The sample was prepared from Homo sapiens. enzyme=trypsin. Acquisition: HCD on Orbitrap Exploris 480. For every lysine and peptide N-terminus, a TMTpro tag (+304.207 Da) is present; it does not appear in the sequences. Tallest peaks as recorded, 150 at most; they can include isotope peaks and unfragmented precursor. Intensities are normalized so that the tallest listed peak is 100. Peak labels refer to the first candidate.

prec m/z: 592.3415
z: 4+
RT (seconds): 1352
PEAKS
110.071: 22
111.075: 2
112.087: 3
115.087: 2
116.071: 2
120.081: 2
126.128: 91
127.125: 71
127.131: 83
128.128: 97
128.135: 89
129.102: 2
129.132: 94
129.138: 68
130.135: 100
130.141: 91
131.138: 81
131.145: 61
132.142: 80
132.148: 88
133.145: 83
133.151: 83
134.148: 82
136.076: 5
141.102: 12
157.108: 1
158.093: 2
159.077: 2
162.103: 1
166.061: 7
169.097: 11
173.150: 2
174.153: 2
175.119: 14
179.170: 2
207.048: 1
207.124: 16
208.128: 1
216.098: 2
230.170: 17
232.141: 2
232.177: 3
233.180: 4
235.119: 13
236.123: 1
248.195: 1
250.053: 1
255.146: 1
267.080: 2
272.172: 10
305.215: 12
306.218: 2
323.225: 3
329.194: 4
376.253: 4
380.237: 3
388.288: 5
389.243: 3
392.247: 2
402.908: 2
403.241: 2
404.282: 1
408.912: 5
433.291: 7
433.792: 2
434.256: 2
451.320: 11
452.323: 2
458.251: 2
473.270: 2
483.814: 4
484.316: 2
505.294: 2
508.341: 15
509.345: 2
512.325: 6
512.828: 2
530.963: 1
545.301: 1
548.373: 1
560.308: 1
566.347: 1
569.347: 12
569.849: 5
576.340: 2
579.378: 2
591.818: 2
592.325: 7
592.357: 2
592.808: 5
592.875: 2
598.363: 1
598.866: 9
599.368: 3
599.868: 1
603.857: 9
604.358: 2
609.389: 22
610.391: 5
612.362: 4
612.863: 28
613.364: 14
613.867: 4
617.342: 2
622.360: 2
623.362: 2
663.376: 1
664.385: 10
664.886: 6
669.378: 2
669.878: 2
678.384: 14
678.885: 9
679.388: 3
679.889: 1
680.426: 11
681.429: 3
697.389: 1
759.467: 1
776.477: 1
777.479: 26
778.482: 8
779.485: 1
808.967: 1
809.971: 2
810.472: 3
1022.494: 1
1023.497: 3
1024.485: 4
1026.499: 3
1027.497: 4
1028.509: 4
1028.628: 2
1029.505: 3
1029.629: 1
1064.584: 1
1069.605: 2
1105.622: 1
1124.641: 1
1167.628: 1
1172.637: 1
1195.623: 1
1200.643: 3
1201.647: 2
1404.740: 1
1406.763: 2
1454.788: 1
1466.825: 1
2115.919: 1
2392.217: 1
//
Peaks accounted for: y_1 +K 451.320 | y_2 +G 508.341 | y_3 +T 609.389 | y_4 +A 680.426 | y_5 +P 777.479 | y_5++ 389.243 | b_1 +A 376.253 | b_3++ +GK 433.291 | b_4++ +T 483.814 | b_5++ +G 512.325 | b_6++ +N 569.347 | b_7++ +S 612.863 | b_8++ +M 678.384 | y_5-H2O 759.467 | y_5-H2O++ 380.237 | b_7-H2O++ 603.857 | b_8-H2O++ 669.378 | internal PA-CO 141.102 | internal TG 159.077 | internal PA 169.097 | internal PH-CO 207.124 | internal PH 235.119 | immonium H 110.071 | tag ion 305.215 | reporter 126.128 | reporter 127.125 | reporter 127.131 | reporter 128.128 | reporter 128.135 | reporter 129.132 | reporter 129.138 | reporter 130.135 | reporter 130.141 | reporter 131.138 | reporter 131.145 | reporter 132.142 | reporter 132.148 | reporter 133.145 | reporter 133.151 | reporter 134.148 | immonium H 13C 111.075 | internal PH-CO 13C 208.128 | internal PH 13C 236.123 | tag ion 13C 306.218 | b_3++ 13C 433.792 | y_1 13C 452.323 | b_4++ 13C 484.316 | y_2 13C 509.345 | b_5++ 13C 512.828 | b_6++ 13C 569.849 | b_7-H2O++ 13C 604.358 | y_3 13C 610.391 | b_7++ 13C 613.364 | b_7++ 13C2 613.867 | b_8-H2O++ 13C 669.878 | b_8++ 13C 678.885 | b_8++ 13C2 679.388 | b_8++ 13C3 679.889 | y_4 13C 681.429 | y_5 13C 778.482 | y_5 13C2 779.485
Top hit: AGKTGNSMPHPATGK (99%)
Calculated mass: 2365.3358 Da
Explained intensity: 87%
Protein: Treacle protein (TCOF1, Q13428)
Protein positions: 132-146
Species: Homo sapiens
Observed mass: 2365.337 Da
Order not shown by the fragments: G2-K3, P9-H10